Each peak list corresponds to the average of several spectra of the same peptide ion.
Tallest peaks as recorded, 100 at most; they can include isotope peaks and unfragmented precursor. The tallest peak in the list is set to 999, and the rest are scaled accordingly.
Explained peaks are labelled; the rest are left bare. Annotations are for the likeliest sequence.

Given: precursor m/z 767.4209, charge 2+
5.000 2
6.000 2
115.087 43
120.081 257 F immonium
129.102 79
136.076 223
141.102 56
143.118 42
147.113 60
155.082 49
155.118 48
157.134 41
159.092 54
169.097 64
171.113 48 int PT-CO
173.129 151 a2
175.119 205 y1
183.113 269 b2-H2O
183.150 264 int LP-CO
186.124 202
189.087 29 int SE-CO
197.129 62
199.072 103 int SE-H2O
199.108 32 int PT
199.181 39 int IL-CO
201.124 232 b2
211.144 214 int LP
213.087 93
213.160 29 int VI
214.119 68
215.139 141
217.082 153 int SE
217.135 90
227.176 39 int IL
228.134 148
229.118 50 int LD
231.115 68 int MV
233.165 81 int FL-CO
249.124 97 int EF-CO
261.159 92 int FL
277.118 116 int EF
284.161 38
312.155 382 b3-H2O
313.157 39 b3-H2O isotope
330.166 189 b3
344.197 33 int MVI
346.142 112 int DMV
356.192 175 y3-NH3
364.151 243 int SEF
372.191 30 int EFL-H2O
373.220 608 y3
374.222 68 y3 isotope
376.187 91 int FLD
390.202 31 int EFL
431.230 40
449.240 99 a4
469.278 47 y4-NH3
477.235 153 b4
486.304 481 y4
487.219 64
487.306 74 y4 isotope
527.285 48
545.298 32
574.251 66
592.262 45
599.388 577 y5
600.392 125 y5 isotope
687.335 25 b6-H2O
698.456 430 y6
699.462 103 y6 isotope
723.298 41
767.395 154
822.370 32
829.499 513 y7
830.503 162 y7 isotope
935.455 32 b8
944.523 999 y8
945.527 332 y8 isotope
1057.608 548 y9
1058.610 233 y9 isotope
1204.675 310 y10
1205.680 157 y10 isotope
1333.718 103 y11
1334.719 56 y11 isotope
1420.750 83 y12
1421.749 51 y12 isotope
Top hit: LSEFLDMVILPTR (99%)
Elemental formula: C70H116N16O20S
Bonds covered: 11 of 12
Residues whose order the peaks leave open: P11-T12

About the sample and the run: Organism(s): Escherichia coli. Spectra were acquired by HCD fragmentation.